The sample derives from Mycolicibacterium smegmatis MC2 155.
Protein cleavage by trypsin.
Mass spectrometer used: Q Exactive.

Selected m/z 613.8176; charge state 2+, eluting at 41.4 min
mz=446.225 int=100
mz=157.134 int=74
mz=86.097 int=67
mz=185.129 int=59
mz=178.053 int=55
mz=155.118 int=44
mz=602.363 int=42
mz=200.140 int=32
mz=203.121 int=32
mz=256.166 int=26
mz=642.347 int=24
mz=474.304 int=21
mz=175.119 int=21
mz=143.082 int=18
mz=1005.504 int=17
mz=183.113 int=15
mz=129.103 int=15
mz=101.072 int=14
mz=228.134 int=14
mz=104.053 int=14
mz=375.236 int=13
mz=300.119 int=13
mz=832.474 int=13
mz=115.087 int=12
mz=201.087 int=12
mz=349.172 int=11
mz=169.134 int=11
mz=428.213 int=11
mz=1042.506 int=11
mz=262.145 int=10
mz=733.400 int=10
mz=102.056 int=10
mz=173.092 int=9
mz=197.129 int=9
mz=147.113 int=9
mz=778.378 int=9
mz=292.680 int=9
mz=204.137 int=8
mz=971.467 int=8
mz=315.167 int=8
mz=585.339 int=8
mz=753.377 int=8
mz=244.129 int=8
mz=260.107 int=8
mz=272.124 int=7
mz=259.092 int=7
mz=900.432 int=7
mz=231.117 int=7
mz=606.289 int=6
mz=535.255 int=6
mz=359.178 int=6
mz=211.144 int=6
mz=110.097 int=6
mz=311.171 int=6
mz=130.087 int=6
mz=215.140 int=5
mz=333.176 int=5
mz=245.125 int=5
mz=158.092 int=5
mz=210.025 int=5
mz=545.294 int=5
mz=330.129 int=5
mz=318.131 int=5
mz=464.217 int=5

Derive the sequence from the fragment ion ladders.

The precursor has m/z 613.8176 and charge 2+, which gives a neutral mass of 1225.621 Da.

y series, C-terminal end first, starting from the mass of water plus a proton (19.018):
y1 147.113: +128.095 = K
y3 349.172: +202.059 = a mass that would fit A + M, or C + V, or D + S
y4 446.225: +97.053 = P
y5 545.294: +99.069 = V
y6 642.347: +97.053 = P
y8 900.432: +258.085 = a gap consistent with E + E
y9 971.467: +71.035 = A
y10 1042.506: +71.039 = A
Whole peptide (MH+) minus the last y ion: 184.12 = a mass that would fit A + L/I

b ions in order from the N-terminus, measured from a proton (1.007):
b2 185.129: +184.122 = a mass that would fit A + L/I
b3 256.166: +71.037 = A

That gives {184.122}AA{258.085}PVP{202.059}K; these steps do not settle the rest.

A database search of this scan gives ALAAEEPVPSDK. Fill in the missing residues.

184.122 = AL (calculated 184.121)
258.085 = EE (calculated 258.085)
202.059 = SD (calculated 202.059)
The whole peptide comes to 1225.619 Da, against 1225.621 measured.

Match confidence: 0.99
What each peak is: 86.097 (Imm-L/I), 102.056 (Imm-E), 115.087 (internal-AA-CO), 129.103 (y1-H2O), 130.087 (y1-NH3), 143.082 (internal-AA), 147.113 (y1), 157.134 (a2), 169.134 (internal-PV-CO), 173.092 (internal-AE-CO), 185.129 (b2), 197.129 (internal-PV), 201.087 (internal-AE), 244.129 (y2-H2O), 256.166 (b3), 259.092 (internal-EE), 272.124 (internal-AAE), 300.119 (internal-PSD), 330.129 (internal-AEE), 349.172 (y3), 428.213 (y4-H2O), 446.225 (y4), 545.294 (y5), 642.347 (y6), 753.377 (y7-H2O), 900.432 (y8), 971.467 (y9), 1042.506 (y10)